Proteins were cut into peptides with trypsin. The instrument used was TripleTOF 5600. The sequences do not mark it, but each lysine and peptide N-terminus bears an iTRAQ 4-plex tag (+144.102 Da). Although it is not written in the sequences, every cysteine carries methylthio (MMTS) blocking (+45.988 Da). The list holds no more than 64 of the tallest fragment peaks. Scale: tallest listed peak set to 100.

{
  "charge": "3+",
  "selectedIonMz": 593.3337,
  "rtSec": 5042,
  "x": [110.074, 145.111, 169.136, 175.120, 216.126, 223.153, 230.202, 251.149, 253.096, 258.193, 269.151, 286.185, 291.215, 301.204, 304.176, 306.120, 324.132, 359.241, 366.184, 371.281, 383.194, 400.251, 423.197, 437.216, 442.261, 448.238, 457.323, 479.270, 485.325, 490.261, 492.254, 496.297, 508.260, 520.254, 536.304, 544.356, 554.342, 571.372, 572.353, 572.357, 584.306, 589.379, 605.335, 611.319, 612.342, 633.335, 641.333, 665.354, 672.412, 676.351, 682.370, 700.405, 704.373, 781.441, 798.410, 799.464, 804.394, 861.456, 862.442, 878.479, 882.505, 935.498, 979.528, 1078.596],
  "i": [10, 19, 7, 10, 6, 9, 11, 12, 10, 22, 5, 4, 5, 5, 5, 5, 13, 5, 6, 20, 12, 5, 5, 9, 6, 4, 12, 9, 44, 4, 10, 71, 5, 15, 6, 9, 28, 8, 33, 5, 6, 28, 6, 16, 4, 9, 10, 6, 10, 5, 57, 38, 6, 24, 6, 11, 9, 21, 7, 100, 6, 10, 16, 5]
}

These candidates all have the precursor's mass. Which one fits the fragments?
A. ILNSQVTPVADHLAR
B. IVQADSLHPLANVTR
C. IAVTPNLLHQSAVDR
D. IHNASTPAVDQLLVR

A, ILNSQVTPVADHLAR. Match counts for b and y ions: 17 for A, 3 for B, 2 for C and 2 for D.

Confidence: 99%
Fragment ions: 110.07: Imm-H, 175.12: y1, 223.15: internal-HL-CO, 230.20: a1, 251.15: internal-HL, 258.19: b1, 324.13: internal-ADH, 359.24: y3, 371.28: b2, 383.19: internal-PVAD, 423.20: internal-VADH, 437.22: internal-ADHL, 457.32: a3, 479.27: y4-NH3, 485.33: b3, 490.26: y9++, 496.30: y4, 520.25: internal-PVADH, 544.36: a4, 554.34: b4-H2O, 572.35: b4, 611.32: y5, 633.34: internal-PVADHL, 672.41: a5, 682.37: y6, 700.41: b5, 704.37: y13++, 781.44: y7, 799.46: b6, 861.46: y8-NH3, 878.48: y8, 882.51: b7-H2O, 979.53: y9, 1078.60: y10